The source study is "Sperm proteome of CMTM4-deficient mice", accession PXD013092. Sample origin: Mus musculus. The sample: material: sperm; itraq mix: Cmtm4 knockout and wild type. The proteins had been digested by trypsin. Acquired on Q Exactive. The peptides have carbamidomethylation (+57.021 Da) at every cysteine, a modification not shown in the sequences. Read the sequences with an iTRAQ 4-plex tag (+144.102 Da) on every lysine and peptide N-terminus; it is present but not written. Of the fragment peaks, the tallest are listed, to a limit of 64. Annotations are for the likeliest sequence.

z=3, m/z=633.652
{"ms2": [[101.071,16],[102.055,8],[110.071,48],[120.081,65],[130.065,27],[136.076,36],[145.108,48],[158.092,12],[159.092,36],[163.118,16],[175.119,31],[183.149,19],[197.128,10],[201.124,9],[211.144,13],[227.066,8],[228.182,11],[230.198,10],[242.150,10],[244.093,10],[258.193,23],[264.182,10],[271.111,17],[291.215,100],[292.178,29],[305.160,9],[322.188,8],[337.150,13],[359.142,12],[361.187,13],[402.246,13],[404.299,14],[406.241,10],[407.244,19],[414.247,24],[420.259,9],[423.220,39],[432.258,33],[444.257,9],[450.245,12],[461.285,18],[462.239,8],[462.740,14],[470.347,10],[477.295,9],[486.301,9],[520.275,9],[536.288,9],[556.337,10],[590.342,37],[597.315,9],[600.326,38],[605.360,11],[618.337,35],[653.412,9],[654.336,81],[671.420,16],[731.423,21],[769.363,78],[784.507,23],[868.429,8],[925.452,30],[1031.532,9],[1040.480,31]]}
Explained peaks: 101.07 Imm-Q; 120.08 Imm-F; 145.11 whole tag; 158.09 y(1)-NH3; 159.09 Imm-W; 175.12 y(1); 230.20 a(1); 242.15 internal LQ; 244.09 internal QD; 258.19 b(1); 305.16 y(2)-NH3; 322.19 y(2); 414.25 b(3)-H2O; 432.26 b(3); 450.25 y(3); 590.34 a(4); 597.32 y(4); 600.33 b(4)-H2O; 618.34 b(4); 654.34 y(5); 731.42 b(5); 769.36 y(6); 868.43 y(7); 925.45 y(8); 1031.53 b(8); 1040.48 y(9)
Match: LSSWLQDGVDGFQFR
Match confidence: 99%
Elemental formula: C84[13C]3H127N22[15N]O25; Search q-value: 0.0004; Termini: one end was not made by the enzyme